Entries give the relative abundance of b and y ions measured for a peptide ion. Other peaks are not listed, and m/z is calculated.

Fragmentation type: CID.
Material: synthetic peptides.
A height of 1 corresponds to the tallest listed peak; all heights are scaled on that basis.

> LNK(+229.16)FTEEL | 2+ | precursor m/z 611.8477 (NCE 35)
(228.134, 0.020)(b2) (261.145, 0.050)(y2)
(390.187, 0.060)(y3) (417.258, 0.040)(b5(2+))
(481.779, 0.180)(b6(2+)) (491.235, 0.090)(y4)
(498.284, 0.020)(y6(2+)) (546.300, 1.000)(b7(2+))
(555.306, 0.160)(y7(2+)) (585.392, 0.210)(b3)
(638.303, 0.090)(y5) (732.461, 0.170)(b4)
(833.508, 0.220)(b5) (962.551, 0.350)(b6)
(995.561, 0.060)(y6)

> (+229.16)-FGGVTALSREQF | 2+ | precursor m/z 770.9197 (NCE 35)
(377.239, 0.230)(b1) (434.260, 0.170)(b2)
(491.282, 0.290)(b3) (559.830, 0.460)(b9(2+))
(579.289, 0.070)(y4) (590.350, 0.380)(b4)
(624.351, 0.610)(b10(2+)) (666.321, 0.250)(y5)
(688.380, 1.000)(b11(2+)) (691.398, 0.350)(b5)
(779.405, 0.120)(y6) (850.442, 0.220)(y7)
(875.519, 0.550)(b7) (951.489, 0.430)(y8)
(962.551, 0.200)(b8) (1050.558, 0.090)(y9)
(1107.579, 0.160)(y10) (1118.652, 0.020)(b9)
(1164.601, 0.670)(y11) (1247.695, 0.030)(b10)

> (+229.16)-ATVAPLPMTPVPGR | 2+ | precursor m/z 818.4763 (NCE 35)
(301.207, 0.150)(b1) (329.193, 0.050)(y3)
(402.255, 0.160)(b2) (428.262, 0.030)(y4)
(484.273, 0.010)(y9(2+)) (501.323, 0.360)(b3)
(525.314, 0.090)(y5) (572.361, 0.470)(b4)
(626.362, 0.030)(y6) (669.413, 0.070)(b5)
(782.497, 0.190)(b6) (854.455, 0.260)(y8)
(967.539, 0.020)(y9) (1010.591, 0.070)(b8)
(1064.592, 1.000)(y10) (1111.638, 0.090)(b9)
(1135.629, 0.360)(y11) (1208.691, 0.020)(b10)
(1234.698, 0.110)(y12) (1307.760, 0.070)(b11)
(1335.745, 0.120)(y13) (1461.834, 0.020)(b13)

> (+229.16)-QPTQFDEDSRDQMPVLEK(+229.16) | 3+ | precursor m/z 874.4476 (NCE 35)
(358.229, 0.130)(b1) (359.239, 0.087)(y4(2+))
(376.276, 0.217)(y1) (473.286, 0.087)(y6(2+))
(505.318, 0.043)(y2) (556.329, 0.022)(b3)
(618.402, 0.109)(y3) (672.879, 0.087)(y9(2+))
(684.388, 0.065)(b4) (716.395, 1.000)(y10(2+))
(717.471, 0.152)(y4) (773.908, 0.174)(y11(2+))
(774.860, 0.174)(b11(2+)) (814.524, 0.261)(y5)
(831.456, 0.109)(b5) (838.430, 0.783)(y12(2+))
(838.889, 0.239)(b12(2+)) (895.943, 0.022)(y13(2+))
(904.410, 0.065)(b13(2+)) (945.564, 0.087)(y6)
(946.483, 0.239)(b6) (969.477, 0.087)(y14(2+))
(1002.470, 0.065)(b15(2+)) (1033.507, 0.043)(y15(2+))
(1059.012, 0.087)(b16(2+)) (1073.623, 0.065)(y7)
(1075.526, 0.087)(b7) (1123.533, 0.152)(b17(2+))
(1132.557, 0.696)(y17(2+)) (1188.650, 0.087)(y8)
(1190.553, 0.326)(b8) (1277.585, 0.022)(b9)

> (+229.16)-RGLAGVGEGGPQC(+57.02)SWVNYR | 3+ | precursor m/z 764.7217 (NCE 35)
(338.182, 0.044)(y2) (342.721, 0.044)(b5(2+))
(386.271, 0.044)(b1) (392.256, 0.044)(b6(2+))
(420.766, 0.067)(b7(2+)) (452.225, 0.133)(y3)
(485.288, 0.244)(b8(2+)) (492.721, 0.089)(y7(2+))
(513.798, 0.200)(b9(2+)) (542.309, 0.133)(b10(2+))
(551.294, 0.200)(y4) (556.377, 0.022)(b3)
(590.835, 0.133)(b11(2+)) (605.277, 0.222)(y9(2+))
(627.414, 0.089)(b4) (633.788, 0.067)(y10(2+))
(654.865, 0.311)(b12(2+)) (662.299, 0.044)(y11(2+))
(684.435, 0.111)(b5) (726.820, 0.111)(y12(2+))
(734.880, 0.556)(b13(2+)) (737.373, 1.000)(y5)
(755.331, 0.600)(y13(2+)) (778.396, 0.089)(b14(2+))
(783.504, 0.133)(b6) (804.865, 0.089)(y14(2+))
(824.405, 0.289)(y6) (833.376, 0.044)(y15(2+))
(840.525, 0.133)(b7) (868.894, 0.089)(y16(2+))
(871.436, 0.178)(b15(2+)) (920.970, 0.089)(b16(2+))
(925.436, 0.022)(y17(2+)) (953.947, 0.089)(y18(2+))
(969.568, 0.178)(b8) (977.991, 0.178)(b17(2+))
(984.436, 0.289)(y7) (1026.589, 0.111)(b9)
(1059.523, 0.200)(b18(2+)) (1083.611, 0.200)(b10)
(1112.494, 0.044)(y8) (1209.547, 0.089)(y9)
(1266.568, 0.067)(y10) (1323.590, 0.111)(y11)

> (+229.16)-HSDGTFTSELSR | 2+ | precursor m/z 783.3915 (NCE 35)
(262.151, 0.010)(y2) (367.229, 0.120)(b1)
(375.235, 0.080)(y3) (437.716, 0.010)(b6(2+))
(454.261, 0.050)(b2) (470.740, 0.020)(y8(2+))
(488.240, 0.020)(b7(2+)) (504.278, 0.010)(y4)
(531.756, 0.020)(b8(2+)) (569.288, 0.830)(b3)
(591.310, 0.020)(y5) (596.278, 0.050)(b9(2+))
(626.310, 0.030)(b4) (652.820, 0.010)(b10(2+))
(692.357, 0.040)(y6) (696.336, 0.020)(b11(2+))
(727.357, 0.060)(b5) (839.426, 0.040)(y7)
(874.426, 0.050)(b6) (940.473, 0.030)(y8)
(975.473, 0.030)(b7) (997.495, 1.000)(y9)
(1062.505, 0.010)(b8) (1112.522, 0.090)(y10)
(1191.548, 0.100)(b9) (1199.554, 0.280)(y11)
(1304.632, 0.040)(b10) (1391.664, 0.030)(b11)

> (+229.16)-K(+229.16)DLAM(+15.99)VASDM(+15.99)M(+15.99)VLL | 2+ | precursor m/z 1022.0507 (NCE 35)
(587.428, 0.050)(b1) (602.362, 0.030)(b7(2+))
(638.325, 0.030)(y5) (645.878, 0.030)(b8(2+))
(702.455, 0.240)(b2) (703.392, 0.370)(b9(2+))
(776.909, 0.080)(b10(2+)) (815.539, 0.060)(b3)
(840.384, 0.020)(y7) (850.427, 0.280)(b11(2+))
(886.576, 0.180)(b4) (899.961, 0.820)(b12(2+))
(911.421, 0.040)(y8) (956.503, 1.000)(b13(2+))
(1033.612, 0.060)(b5) (1132.680, 0.110)(b6)
(1157.525, 0.020)(y10) (1203.717, 0.160)(b7)
(1290.749, 0.050)(b8) (1341.646, 0.070)(y12)
(1405.776, 0.150)(b9) (1552.812, 0.020)(b10)

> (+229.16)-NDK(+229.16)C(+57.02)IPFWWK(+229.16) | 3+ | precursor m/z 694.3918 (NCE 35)
(344.213, 0.020)(b1) (374.721, 0.020)(y3(2+))
(376.276, 0.200)(y1) (408.753, 0.060)(b3(2+))
(459.240, 0.220)(b2) (488.768, 0.500)(b4(2+))
(496.781, 0.070)(y5(2+)) (545.310, 1.000)(b5(2+))
(562.355, 0.370)(y2) (593.836, 0.130)(b6(2+))
(667.371, 0.450)(b7(2+)) (748.434, 0.300)(y3)
(760.410, 0.210)(b8(2+)) (811.968, 0.420)(y8(2+))
(816.498, 0.010)(b3) (853.450, 0.090)(b9(2+))
(869.481, 0.040)(y9(2+)) (895.503, 0.100)(y4)
(976.529, 0.040)(b4) (992.556, 0.750)(y5)
(1089.613, 0.130)(b5) (1105.640, 0.030)(y6)
(1265.670, 0.010)(y7) (1333.734, 0.010)(b7)

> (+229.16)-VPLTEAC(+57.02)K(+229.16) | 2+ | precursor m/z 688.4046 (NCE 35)
(329.239, 0.330)(b1) (376.276, 0.030)(y1)
(524.289, 0.060)(y7(2+)) (536.306, 0.050)(y2)
(539.375, 0.020)(b3) (607.344, 0.110)(y3)
(640.423, 0.020)(b4) (736.386, 0.050)(y4)
(769.466, 0.050)(b5) (837.434, 0.090)(y5)
(840.503, 0.020)(b6) (950.518, 0.020)(y6)
(1000.534, 0.010)(b7) (1047.571, 1.000)(y7)